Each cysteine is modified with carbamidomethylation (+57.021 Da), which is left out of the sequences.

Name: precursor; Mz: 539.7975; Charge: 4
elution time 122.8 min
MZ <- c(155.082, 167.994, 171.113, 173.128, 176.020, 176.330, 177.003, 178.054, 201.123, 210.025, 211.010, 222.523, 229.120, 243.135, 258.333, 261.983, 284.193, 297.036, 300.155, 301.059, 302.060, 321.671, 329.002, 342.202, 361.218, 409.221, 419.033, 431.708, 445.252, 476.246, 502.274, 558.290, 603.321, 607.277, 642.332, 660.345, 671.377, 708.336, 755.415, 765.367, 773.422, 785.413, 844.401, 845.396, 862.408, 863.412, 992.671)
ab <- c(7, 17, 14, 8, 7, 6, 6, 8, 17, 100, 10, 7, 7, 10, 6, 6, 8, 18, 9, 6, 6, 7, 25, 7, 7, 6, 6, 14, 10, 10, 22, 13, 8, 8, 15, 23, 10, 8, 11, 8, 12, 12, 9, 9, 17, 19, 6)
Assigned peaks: 445.252 = y5; 502.274 = y6 +G; 603.321 = y7 +T; 660.345 = y8 +G; 773.422 = y9 +I; 558.290 = b5; 671.377 = b6 +L; 785.413 = b7 +N; 642.332 = y8-H2O; 321.671 = y8-H2O++; 755.415 = y9-H2O; 300.155 = int. LEG
Best match: KTAQELNVSLEGIIGTGGGVGR
Reliability: 90%
Intensity explained: 26%
Cleavages seen: 8 of 21
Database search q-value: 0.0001
Likely co-fragmented peptide: AVLIDLEPGTMDSVR/3 at m/z 539.28, with 171.113 = b2; 361.218 = y3; 476.246 = y4; 708.336 = y6; 862.408 = y8

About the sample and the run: Species listed for the study: Leishmania tarentolae and Trypanosoma cruzi cruzi. Protease: trypsin. MS instrument: Q Exactive.